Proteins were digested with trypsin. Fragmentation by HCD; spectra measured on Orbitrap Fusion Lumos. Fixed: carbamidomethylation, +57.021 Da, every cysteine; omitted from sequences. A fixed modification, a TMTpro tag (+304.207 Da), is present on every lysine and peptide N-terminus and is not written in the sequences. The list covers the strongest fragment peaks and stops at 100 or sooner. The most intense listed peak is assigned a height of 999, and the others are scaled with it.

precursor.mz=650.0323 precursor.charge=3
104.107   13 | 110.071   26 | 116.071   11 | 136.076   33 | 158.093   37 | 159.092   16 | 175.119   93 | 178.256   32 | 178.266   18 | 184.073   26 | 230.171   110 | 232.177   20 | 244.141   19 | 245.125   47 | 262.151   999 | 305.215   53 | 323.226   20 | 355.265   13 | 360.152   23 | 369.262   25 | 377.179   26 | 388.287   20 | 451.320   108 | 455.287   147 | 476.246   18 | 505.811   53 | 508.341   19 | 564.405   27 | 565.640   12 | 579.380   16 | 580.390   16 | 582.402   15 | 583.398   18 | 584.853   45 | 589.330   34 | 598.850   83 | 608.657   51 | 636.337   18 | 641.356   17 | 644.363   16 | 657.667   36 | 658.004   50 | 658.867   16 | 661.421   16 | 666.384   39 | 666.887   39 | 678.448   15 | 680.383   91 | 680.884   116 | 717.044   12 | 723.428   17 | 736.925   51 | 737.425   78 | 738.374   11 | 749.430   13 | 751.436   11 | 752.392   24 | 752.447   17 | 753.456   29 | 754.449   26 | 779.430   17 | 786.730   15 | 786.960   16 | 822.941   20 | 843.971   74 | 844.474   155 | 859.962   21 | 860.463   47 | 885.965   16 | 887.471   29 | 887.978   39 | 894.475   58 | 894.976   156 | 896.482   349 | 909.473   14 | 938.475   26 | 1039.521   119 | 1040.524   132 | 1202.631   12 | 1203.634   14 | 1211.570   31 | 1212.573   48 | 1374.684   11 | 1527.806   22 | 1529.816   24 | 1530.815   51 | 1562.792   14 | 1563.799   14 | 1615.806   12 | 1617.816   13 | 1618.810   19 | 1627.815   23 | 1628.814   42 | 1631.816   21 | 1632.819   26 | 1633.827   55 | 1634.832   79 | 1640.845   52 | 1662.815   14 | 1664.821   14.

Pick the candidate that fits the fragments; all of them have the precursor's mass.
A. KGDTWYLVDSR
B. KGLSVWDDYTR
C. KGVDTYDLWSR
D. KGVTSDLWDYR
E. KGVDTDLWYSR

The answer is KGDTWYLVDSR, option A. A count of matched b and y ions gives 16 for A, 4 for B, 6 for C, 5 for D and 6 for E.

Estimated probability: 0.99
Identified fragments:
imm(Y): 136.076
y1-NH3: 158.093
imm(W): 159.092
y1: 175.119
y2-H2O: 244.141
y2-NH3: 245.125
y2: 262.151
cleaved tag: 305.215
y3-NH3: 360.152
b1 2+: 369.262
y3: 377.179
b3 2+: 455.287
y4: 476.246
b4 2+: 505.811
y5: 589.330
b5 2+: 598.850
b6 2+: 680.383
b6 2+ isotope: 680.884
b7 2+: 736.925
b7 2+ isotope: 737.425
y6: 752.392
b9 2+: 843.971
y7: 938.475
y8: 1039.521
y8 isotope: 1040.524
y10: 1211.570